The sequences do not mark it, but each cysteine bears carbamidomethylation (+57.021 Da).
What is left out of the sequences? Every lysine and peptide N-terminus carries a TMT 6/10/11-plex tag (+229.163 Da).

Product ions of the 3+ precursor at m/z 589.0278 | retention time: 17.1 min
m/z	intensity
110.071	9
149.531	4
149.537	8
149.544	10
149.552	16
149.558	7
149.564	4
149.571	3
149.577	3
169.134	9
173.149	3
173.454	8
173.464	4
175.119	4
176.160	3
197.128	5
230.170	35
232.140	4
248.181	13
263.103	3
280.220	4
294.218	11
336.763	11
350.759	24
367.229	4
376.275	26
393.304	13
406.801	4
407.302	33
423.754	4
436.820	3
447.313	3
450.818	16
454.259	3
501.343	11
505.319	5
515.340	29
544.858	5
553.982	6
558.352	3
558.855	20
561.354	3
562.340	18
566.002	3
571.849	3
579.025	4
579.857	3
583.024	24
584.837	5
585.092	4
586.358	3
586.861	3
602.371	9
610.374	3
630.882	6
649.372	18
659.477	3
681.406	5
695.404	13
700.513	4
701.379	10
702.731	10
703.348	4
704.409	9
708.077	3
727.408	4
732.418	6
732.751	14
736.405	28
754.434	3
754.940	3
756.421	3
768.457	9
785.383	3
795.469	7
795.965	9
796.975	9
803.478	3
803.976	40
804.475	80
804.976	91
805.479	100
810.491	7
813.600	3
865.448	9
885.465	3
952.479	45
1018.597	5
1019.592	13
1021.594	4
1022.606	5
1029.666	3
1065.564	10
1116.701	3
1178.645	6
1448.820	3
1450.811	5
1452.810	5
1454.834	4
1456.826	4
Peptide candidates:
- KLISESSGEK (confidence 99%)
Modifications: only the fixed ones
Chemical formula: C69[13C]12H140N15[15N]3O24
Calculated monoisotopic mass: 1764.0601 Da
Mass error: +0.8 ppm
Intensity explained: 36%
Cleavages seen: 9 of 9
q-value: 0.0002
Protein: Dynein axonemal heavy chain 8 (DNAH8, Q96JB1)
Position in protein: 340-349
Organism: Homo sapiens
Precursor neutral mass: 1764.062 Da
Explained peaks: y(7) 952.479, tag ion 230.170, b(3)++ 407.302, b(5)++ 515.340, y(5) 736.405, y(1) 376.275, b(2)++ 350.759, precursor-H2O+++ 583.024, b(6)++ 558.855, y(4) 649.372, y(3) 562.340, b(4)++ 450.818, b(9)++ 695.404, b(1)++ 294.218, y(8) 1065.564, b(7)++ 602.371, y(6) 865.448, b(8)++ 630.882, y(9) 1178.645, y(2) 505.319, b(2) 700.513, b(3) 813.600, b(6) 1116.701, b(5) 1029.666

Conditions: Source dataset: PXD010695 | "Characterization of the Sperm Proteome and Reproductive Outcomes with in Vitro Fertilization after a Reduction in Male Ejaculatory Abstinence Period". The sample analysed here came from Homo sapiens. Sample details: material: sperm from semen; clinical group: normal. Digestion of the proteins employed trypsin. Measured on Orbitrap Fusion (HCD).